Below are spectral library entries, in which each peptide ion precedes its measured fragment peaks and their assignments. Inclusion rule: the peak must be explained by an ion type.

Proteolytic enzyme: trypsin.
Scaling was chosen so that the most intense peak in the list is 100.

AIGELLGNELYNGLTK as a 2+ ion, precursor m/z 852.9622
129.1022(13) = y1-H2O
130.0860(5) = y1-NH3
136.0755(19) = Imm-Y
147.1124(11) = y1
157.1333(38) = a2
159.0762(4) = internal GE-CO
171.1125(5) = internal IG
185.1283(22) = b2
187.0709(14) = internal GE
197.1281(4) = internal LT-H2O
199.1799(10) = internal LL-CO
215.1389(6) = internal LT
227.1746(8) = internal LL
242.1490(18) = b3
243.1338(7) = internal EL
244.0923(4) = internal NE
248.1599(15) = y2
272.1601(5) = internal GLT
284.1962(5) = internal LLG
285.1556(2) = internal LGN
300.1547(43) = internal IGE
301.1137(2) = internal GNE
343.1970(10) = a4
353.1814(6) = b4-H2O
371.1917(42) = b4
413.2384(11) = internal IGEL
414.1970(2) = internal LGNE
418.2650(12) = y4
456.2805(15) = a5
466.2660(4) = b5-H2O
484.2757(24) = b5
532.3076(19) = y5
569.3645(6) = a6
597.3582(2) = b6
695.3702(26) = y6
808.4540(20) = y7
897.4660(2) = b9
937.5001(11) = y8
1051.5406(17) = y9
1090.5571(2) = y10-H2O
1091.5399(7) = y10-NH3
1108.5605(100) = y10
1203.6403(2) = y11-H2O
1204.6183(5) = y11-NH3
1221.6453(51) = y11
1334.7312(15) = y12
1520.7933(14) = y14
Reliability: firm, 99%